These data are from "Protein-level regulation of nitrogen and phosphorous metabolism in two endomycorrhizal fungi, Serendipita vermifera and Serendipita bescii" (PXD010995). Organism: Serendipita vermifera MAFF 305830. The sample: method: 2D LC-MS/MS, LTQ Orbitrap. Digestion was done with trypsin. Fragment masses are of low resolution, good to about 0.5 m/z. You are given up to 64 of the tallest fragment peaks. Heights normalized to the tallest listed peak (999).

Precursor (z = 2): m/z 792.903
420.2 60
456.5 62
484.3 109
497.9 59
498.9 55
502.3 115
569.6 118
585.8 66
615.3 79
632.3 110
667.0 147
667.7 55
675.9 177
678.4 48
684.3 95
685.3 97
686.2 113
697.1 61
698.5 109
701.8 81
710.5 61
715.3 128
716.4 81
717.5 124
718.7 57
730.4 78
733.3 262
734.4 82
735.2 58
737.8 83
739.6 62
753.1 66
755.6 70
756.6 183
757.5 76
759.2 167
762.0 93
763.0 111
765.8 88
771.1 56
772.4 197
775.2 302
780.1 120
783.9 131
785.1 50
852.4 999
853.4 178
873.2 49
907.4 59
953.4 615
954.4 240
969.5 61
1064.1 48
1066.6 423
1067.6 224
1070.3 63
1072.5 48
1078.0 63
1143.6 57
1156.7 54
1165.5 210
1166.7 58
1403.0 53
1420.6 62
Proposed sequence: SFGQVLTGPEASYTK - confident
Molecular formula: C71H109N17O24 | Calculated monoisotopic mass: 1583.7831 Da | Backbone bonds with an ion: 6 of 14 | Protein match: Neutral ceramidase (M408DRAFT_328112, A0A0C2WWR4) | Species: Serendipita vermifera | Neutral mass: 1583.791 Da | Stretches of unproven order: S1-F2, G3-Q4, G8-P9, E10-K15
Peak annotations: 420.2 = b4, 502.3 = b5-NH3, 615.3 = b6-NH3, 632.3 = b6, 667.0 = y13-H2O++, 675.9 = y13++, 698.5 = y6, 715.3 = b7-H2O, 733.3 = b7, 734.4 = b7 isotope, 772.4 = b8-H2O, 783.9 = parent-H2O++, 852.4 = y8, 853.4 = y8 isotope, 953.4 = y9, 954.4 = y9 isotope, 1066.6 = y10, 1067.6 = y10 isotope, 1156.7 = b12-H2O, 1165.5 = y11, 1166.7 = y11 isotope, 1420.6 = b14-H2O